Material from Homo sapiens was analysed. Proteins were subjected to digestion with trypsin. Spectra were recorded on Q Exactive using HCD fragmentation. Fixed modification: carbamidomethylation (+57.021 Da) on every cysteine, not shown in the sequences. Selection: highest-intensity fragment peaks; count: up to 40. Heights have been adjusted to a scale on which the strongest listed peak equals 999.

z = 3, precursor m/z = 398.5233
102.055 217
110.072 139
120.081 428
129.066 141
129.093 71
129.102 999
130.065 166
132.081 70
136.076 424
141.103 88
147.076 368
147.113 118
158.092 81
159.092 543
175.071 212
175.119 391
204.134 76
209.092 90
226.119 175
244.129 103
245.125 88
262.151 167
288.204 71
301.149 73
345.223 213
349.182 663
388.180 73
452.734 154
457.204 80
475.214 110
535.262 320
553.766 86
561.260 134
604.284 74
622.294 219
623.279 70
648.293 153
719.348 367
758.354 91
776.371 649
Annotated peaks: {"175.12": "y1 +R", "262.15": "y2 +S", "349.18": "y3 +S", "535.26": "y4 +W", "622.29": "y5 +S", "719.35": "y6 +P", "776.37": "y7 +G", "452.73": "y8(2+) +K", "553.77": "y10(2+) +SD", "175.07": "b2 +SS", "475.21": "b5 +DKG", "158.09": "y1-NH3", "245.13": "y2-NH3", "604.28": "y5-H2O", "758.35": "y7-H2O", "457.20": "b5-H2O", "147.08": "a2", "244.13": "int(DK)", "301.15": "int(DKG)", "388.18": "int(SDKG)", "159.09": "imm. W"}
Proposed peptides:
  SSDKGPSWSSR - 0.99
PTMs: none
Chemical formula: C49H76N16O19
Mass error: +0.7 ppm
Share of listed intensity explained: 56%
Backbone bonds with an ion: 10 of 10
Protein: MAP/microtubule affinity-regulating kinase 4 (MARK4, Q96L34)
Protein positions: 26-36
Protein's organism: Homo sapiens
Neutral mass: 1192.548 Da
Order not fixed by the main ion series: none